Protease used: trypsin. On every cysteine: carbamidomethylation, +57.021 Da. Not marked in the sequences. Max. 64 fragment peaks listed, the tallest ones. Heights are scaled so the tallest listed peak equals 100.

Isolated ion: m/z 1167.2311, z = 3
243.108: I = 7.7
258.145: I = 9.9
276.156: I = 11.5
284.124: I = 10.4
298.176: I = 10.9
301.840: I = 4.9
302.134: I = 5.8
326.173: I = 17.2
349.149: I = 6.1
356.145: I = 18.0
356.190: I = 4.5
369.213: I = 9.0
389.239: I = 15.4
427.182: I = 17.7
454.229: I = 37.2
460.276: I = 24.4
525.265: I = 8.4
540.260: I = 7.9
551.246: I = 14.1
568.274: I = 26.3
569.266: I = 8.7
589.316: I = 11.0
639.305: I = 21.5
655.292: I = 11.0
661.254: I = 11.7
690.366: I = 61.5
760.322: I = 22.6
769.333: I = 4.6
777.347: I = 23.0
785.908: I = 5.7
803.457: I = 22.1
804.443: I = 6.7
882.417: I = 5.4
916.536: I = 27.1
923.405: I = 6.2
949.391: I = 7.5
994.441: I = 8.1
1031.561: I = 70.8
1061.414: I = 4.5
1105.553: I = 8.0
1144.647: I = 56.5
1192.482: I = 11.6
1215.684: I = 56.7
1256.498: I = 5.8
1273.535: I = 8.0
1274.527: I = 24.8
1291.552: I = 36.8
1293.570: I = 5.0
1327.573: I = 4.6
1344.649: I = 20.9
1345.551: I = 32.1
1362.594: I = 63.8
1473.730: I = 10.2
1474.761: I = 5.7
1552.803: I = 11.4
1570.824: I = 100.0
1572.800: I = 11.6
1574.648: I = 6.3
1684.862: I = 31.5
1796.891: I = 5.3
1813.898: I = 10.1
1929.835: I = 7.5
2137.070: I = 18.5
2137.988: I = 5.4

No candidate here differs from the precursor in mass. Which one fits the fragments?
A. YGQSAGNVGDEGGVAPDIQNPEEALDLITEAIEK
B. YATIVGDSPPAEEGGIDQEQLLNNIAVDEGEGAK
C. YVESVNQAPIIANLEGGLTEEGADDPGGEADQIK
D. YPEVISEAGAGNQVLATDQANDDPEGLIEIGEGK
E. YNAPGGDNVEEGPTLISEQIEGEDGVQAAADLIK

Candidate A. b and y ions with a match: 21 for A, 3 for B, 1 for C, 0 for D and 1 for E.

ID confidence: 0.99
Ions assigned:
  243.108 QN internal
  258.145 y2-H2O
  276.156 y2
  284.124 APD internal
  302.134 TEA internal
  326.173 PDI internal
  349.149 b3
  356.145 PEE internal
  356.190 IQN internal
  389.239 y3
  427.182 PEEA internal
  454.229 PDIQ internal
  460.276 y4
  568.274 PDIQN internal
  589.316 y5
  655.292 PEEALD internal
  661.254 b7-NH3
  690.366 y6
  760.322 b8-NH3
  777.347 b8
  785.908 y14++
  803.457 y7
  916.536 y8
  949.391 b10
  1031.561 y9
  1061.414 b11-NH3
  1144.647 y10
  1192.482 b13
  1215.684 y11
  1273.535 b14-H2O
  1274.527 b14-NH3
  1291.552 b14
  1345.551 b15-NH3
  1362.594 b15
  1552.803 y14-H2O
  1570.824 y14
  1574.648 b17
  1684.862 y15
  1929.835 b20